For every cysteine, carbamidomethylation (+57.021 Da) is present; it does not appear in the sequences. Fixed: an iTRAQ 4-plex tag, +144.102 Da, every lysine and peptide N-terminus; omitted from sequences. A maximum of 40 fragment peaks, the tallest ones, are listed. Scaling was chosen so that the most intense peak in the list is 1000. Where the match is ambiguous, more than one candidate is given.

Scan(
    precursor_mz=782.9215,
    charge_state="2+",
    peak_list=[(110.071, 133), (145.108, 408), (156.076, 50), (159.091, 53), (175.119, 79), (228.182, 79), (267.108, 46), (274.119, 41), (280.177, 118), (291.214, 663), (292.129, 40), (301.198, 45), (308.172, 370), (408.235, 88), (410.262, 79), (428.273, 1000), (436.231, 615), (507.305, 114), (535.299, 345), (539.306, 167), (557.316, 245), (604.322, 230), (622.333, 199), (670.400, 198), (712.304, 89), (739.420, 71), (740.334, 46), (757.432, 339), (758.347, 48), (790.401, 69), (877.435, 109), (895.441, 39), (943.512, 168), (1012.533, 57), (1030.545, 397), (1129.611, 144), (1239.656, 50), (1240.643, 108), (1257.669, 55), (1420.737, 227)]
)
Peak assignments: 291.214 y1; 428.273 y2; 557.316 y3; 670.400 y4; 757.432 y5; 943.512 y6; 1030.545 y7; 1129.611 y8; 1257.669 y9; 308.172 b1; 436.231 b2; 535.299 b3; 622.333 b4; 895.441 b6; 410.262 y2-H2O; 539.306 y3-H2O; 739.420 y5-H2O; 1012.533 y7-H2O; 1239.656 y9-H2O; 1240.643 y9-NH3; 604.322 b4-H2O; 790.401 b5-H2O; 877.435 b6-H2O; 280.177 a1; 408.235 a2; 507.305 a3; 267.108 EH internal; 274.119 SW internal; 110.071 imm(H); 159.091 imm(W); 145.108 tag ion
Peptide matches:
1. YQVSWSLEHK [99%]
Modified residues: only the fixed ones
Cleavages seen: 9 of 9

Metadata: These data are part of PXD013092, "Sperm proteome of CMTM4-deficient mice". Derived from Mus musculus. Sample conditions: material: sperm; itraq mix: Cmtm4 knockout and wild type. The proteins were cleaved with trypsin. MS used: Q Exactive.